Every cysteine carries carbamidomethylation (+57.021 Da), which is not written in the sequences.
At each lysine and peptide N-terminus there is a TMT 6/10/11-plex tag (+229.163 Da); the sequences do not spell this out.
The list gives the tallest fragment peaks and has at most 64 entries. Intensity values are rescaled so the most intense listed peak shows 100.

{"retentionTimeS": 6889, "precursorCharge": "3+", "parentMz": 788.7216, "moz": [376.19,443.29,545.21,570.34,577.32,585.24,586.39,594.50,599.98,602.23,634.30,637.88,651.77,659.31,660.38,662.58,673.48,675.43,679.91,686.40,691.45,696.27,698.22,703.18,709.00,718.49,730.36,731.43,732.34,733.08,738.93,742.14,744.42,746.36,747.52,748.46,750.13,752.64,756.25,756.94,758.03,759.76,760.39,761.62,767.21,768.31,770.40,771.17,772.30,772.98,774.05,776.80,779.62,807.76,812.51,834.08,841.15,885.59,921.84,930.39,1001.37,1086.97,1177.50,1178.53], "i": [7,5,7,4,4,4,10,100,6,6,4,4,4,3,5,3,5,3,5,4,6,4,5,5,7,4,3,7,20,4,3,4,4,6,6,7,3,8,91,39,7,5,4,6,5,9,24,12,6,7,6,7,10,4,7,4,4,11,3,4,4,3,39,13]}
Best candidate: GGYSPQEGGDPPT[Phospho]PEPLK
Est. probability: 0.98
PTMs: phosphorylation on T13
Formula: C96[13C]8H161N22[15N]2O36P
Error: -0.9 ppm
Share of listed intensity explained: 47%
Precursor neutral mass: 2363.143 Da
Order not fixed by the main ion series: G1-P5, Q6-E7, P11-T13, P14-E15, P16-L17
Fragment ions: y1 at 376.19 | y3 at 586.39 | y8^2 at 594.50 | y9^2 at 651.77 | b5 at 691.45 | y11^2 at 709.00 | precursor-H3PO4^3 at 756.25 | b13-H2O^2 or b13-NH3^2 at 768.31 | y5 at 812.51 | b7-H2O at 930.39 | b10 at 1177.50 | b10 M+1 at 1178.53

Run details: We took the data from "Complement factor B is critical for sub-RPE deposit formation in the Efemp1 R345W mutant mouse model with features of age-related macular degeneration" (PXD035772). The sample was obtained from Mus musculus. The protein sample was treated with trypsin for digestion. Instrument used: Orbitrap Fusion Lumos. Fragmentation used: CID. Expect fragment mass errors of up to 0.5 m/z.